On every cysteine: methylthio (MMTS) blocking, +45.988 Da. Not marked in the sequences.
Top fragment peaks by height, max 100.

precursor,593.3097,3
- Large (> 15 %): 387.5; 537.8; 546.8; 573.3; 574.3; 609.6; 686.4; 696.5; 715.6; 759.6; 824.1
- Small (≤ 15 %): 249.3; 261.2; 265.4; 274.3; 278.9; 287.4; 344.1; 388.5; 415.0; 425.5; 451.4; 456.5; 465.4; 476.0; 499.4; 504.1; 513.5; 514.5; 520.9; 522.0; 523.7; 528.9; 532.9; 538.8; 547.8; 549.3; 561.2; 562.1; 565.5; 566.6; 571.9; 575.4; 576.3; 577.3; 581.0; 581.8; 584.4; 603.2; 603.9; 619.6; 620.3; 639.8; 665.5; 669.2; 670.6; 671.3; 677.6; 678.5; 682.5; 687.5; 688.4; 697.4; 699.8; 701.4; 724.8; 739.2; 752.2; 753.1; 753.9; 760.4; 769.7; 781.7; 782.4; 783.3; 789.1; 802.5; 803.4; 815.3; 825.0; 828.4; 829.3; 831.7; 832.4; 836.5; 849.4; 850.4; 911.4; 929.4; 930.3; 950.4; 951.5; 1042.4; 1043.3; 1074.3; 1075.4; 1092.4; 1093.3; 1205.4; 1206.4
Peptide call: MEYHPGITYLWIVR (almost certain, 99%)
Modified residues: none
Molecular formula: C85H124N20O20S
Calculated mass: 1776.9021 Da
Precursor mass error: +2.9 ppm
Bonds covered: 9 of 13
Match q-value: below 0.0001
From protein: Uncharacterized protein (BEMITA_LOCUS3191, A0A9P0A0N4)
Location: 91-104
Protein's organism: Bemisia tabaci
Measured neutral mass: 1776.907 Da
Marked peaks: 573.3 (y4); 686.4 (y5); 849.4 (y6); 950.4 (y7); 609.6 (y10^2); 759.6 (y12^2); 824.1 (y13^2); 561.2 (b4); 828.4 (b7); 929.4 (b8); 465.4 (b8^2); 1092.4 (b9); 546.8 (b9^2); 1205.4 (b10); 603.2 (b10^2); 696.5 (b11^2); 753.1 (b12^2); 911.4 (b8-18); 537.8 (b9-18^2); 562.1 (b4 13C); 574.3 (y4 13C); 687.5 (y5 13C); 829.3 (b7 13C); 850.4 (y6 13C); 930.3 (b8 13C); 951.5 (y7 13C); 1093.3 (b9 13C); 1206.4 (b10 13C)

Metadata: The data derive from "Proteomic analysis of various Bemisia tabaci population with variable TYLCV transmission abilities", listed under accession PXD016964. The sample was sourced from Bemisia tabaci. Digested with trypsin. The instrument in this experiment was LTQ Orbitrap Velos. Low-resolution MS/MS; allow 0.5 m/z on fragment masses.